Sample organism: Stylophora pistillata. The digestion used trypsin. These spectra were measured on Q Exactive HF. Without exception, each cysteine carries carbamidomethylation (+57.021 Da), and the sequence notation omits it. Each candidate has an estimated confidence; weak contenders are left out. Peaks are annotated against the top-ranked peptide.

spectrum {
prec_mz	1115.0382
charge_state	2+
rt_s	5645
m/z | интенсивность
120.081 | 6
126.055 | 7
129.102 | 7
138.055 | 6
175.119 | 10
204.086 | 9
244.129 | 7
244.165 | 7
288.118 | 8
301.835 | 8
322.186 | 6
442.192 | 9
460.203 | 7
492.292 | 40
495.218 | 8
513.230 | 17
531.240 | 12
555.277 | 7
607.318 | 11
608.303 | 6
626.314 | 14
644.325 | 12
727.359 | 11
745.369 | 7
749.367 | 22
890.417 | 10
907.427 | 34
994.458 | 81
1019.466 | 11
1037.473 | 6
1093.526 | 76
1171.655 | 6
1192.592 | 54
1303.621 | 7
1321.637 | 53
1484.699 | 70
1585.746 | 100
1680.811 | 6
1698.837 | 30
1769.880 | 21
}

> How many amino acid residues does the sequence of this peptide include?
21 residues in total.

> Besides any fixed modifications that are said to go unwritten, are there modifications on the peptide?
No, none.

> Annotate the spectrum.
imm(F): 120.081
y1: 175.119
b3: 244.129
int SEA: 288.118
y2: 322.186
b5-H2O: 442.192
b5: 460.203
y4: 492.292
b6-H2O: 513.230
b6: 531.240
y5: 607.318
b7-H2O: 626.314
b7: 644.325
b8-H2O: 727.359
b8: 745.369
b9-H2O: 890.417
y8: 907.427
y9: 994.458
b10-H2O: 1019.466
b10: 1037.473
y10: 1093.526
y11: 1192.592
y12-H2O: 1303.621
y12: 1321.637
y13: 1484.699
y14: 1585.746
y15-H2O: 1680.811
y15: 1698.837
y16: 1769.880

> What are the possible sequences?
AATSEALTYEVVSGNEDGLFR
Match confidence: 99%
Not ruled out: nothing close

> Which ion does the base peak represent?
For m/z 1585.746, the assignment is y14: the last 14 residues (TYEVVSGNEDGLFR), charge 1+.